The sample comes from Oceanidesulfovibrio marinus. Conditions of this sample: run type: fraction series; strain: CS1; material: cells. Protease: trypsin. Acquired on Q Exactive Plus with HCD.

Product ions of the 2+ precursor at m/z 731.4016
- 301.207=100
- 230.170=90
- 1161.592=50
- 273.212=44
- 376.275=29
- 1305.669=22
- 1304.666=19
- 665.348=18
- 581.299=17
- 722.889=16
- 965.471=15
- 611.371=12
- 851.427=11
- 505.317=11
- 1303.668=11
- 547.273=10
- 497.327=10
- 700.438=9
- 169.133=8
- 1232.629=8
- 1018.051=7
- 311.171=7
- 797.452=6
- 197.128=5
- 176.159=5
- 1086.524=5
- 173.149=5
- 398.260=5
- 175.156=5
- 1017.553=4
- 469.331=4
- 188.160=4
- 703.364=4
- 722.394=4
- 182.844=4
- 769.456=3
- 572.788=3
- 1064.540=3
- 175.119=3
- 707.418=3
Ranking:
  [TMT6plex]-APVNWC[Carbamidomethyl]EK[TMT6plex]: confident
Mods: a TMT 6/10/11-plex tag on the N-terminus, carbamidomethylation on C6 and a TMT 6/10/11-plex tag on K8 | Precursor mass error: +2.4 ppm | Intensity explained: 80% | Cleavages seen: 7 of 7 | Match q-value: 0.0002 | Species: Oceanidesulfovibrio marinus
Peaks accounted for: int PV-CO 169.133 | int PV 197.128 | whole tag 230.170 | a1 273.212 | b1 301.207 | int PVN 311.171 | y1 376.275 | b2 398.260 | a3 469.331 | b3 497.327 | y2 505.317 | y7-NH3++ 572.788 | y7++ 581.299 | b4 611.371 | y3 665.348 | prec-H2O++ 722.394 | prec-NH3++ 722.889 | a5 769.456 | b5 797.452 | y4 851.427 | y5 965.471 | y6 1064.540 | b7 1086.524 | y7 1161.592